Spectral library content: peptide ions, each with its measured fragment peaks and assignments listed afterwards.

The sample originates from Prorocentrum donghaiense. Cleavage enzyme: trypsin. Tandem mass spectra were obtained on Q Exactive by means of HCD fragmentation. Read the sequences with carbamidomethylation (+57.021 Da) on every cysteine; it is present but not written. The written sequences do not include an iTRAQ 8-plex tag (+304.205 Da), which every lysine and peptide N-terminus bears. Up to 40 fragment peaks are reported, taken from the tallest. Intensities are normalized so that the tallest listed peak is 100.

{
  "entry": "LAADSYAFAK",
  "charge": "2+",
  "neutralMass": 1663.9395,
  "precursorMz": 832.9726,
  "peaks": [[110.072,41],[136.076,46,"imm. Y"],[141.093,32],[141.102,18],[143.100,41],[145.100,24],[145.110,27],[147.109,39],[149.116,17],[159.104,19],[161.110,17],[163.097,16],[163.111,18],[175.118,18],[201.183,86],[203.183,66],[205.191,29],[219.193,57],[221.193,30],[255.086,14],[259.092,45],[261.099,29],[300.155,16],[305.208,50,"whole tag"],[390.297,18,"a1"],[418.292,100,"b1"],[451.316,59,"y1"],[489.330,36,"b2"],[522.350,24,"y2"],[560.368,23,"b3"],[669.420,23,"y3"],[675.391,32,"b4"],[762.424,18,"b5"],[777.470,22],[925.488,18,"b6"],[990.538,16,"y6"],[996.518,28,"b7"],[1143.588,18,"b8"],[1247.649,17,"y9"],[1360.724,26]]
}
Match probability: 99%

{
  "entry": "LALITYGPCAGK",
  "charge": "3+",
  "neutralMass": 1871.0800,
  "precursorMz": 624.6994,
  "peaks": [[101.071,15],[104.053,15],[110.072,44],[127.087,13,"int GP-CO"],[133.043,12,"imm. C(cam)"],[136.076,100,"imm. Y"],[141.093,15],[141.102,11],[143.100,25],[145.099,18],[145.111,15],[147.109,23],[155.081,17,"int GP"],[159.092,29],[163.098,11],[166.101,13],[174.131,13],[175.119,20],[201.183,49],[203.184,24],[205.190,15],[219.193,50],[221.194,20],[223.201,14],[258.090,17,"int PC"],[305.209,32,"whole tag"],[323.221,11],[408.778,11],[418.293,52,"b1"],[418.731,18,"y5++"],[451.315,56,"y1"],[489.330,64,"b2"],[508.336,47,"y2"],[548.366,17],[579.373,41,"y3"],[602.414,57,"b3"],[715.502,24,"b4"],[739.401,16,"y4"],[798.534,24,"b5-H2O"],[836.462,12,"y5"]]
}
Match probability: 99%

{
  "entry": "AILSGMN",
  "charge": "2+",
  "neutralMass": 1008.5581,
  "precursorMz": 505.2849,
  "peaks": [[104.053,45,"imm. M"],[110.071,12],[112.112,3],[133.061,87,"y1"],[136.075,12],[141.102,4],[143.100,5],[145.099,6],[145.110,4],[147.107,4],[151.659,3],[153.109,4],[159.092,4],[161.073,5],[163.098,3],[175.118,13],[183.112,4],[201.181,12],[203.184,4],[219.191,13],[264.100,4,"y2"],[304.224,3],[305.208,6],[330.134,4],[348.249,4,"a1"],[375.247,4],[376.245,100,"b1"],[397.123,3],[461.334,6,"a2"],[488.330,3],[489.327,50,"b2"],[602.417,12,"b3"],[671.434,4,"b4-H2O"],[689.450,3,"b4"],[703.396,3],[708.072,3],[728.455,5,"b5-H2O"],[735.379,4],[746.463,16,"b5"],[803.609,3]]
}
Match probability: 98%

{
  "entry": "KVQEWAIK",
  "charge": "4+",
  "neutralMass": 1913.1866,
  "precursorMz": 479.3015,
  "peaks": [[101.071,5,"imm. Q"],[130.065,65],[132.081,17],[141.093,7],[143.101,12],[145.100,13],[145.110,11],[147.109,14],[153.108,14],[157.134,10],[159.092,94,"imm. W"],[159.103,5],[187.087,11],[201.183,55],[203.183,19],[205.189,5],[219.194,41],[221.194,16],[258.108,5,"int QE"],[305.210,16,"whole tag"],[323.222,8],[368.758,8],[369.258,83,"b1++"],[404.793,14],[418.291,11],[418.792,45,"b2++"],[451.316,100,"y1"],[468.823,9],[482.821,42,"b3++"],[533.346,24],[546.841,10],[547.342,79,"b4++"],[564.399,30,"y2"],[575.856,11],[618.380,5],[626.383,14],[635.441,18,"y3"],[640.381,12,"b5++"],[654.429,5],[675.900,8,"b6++"]]
}
Match probability: 99%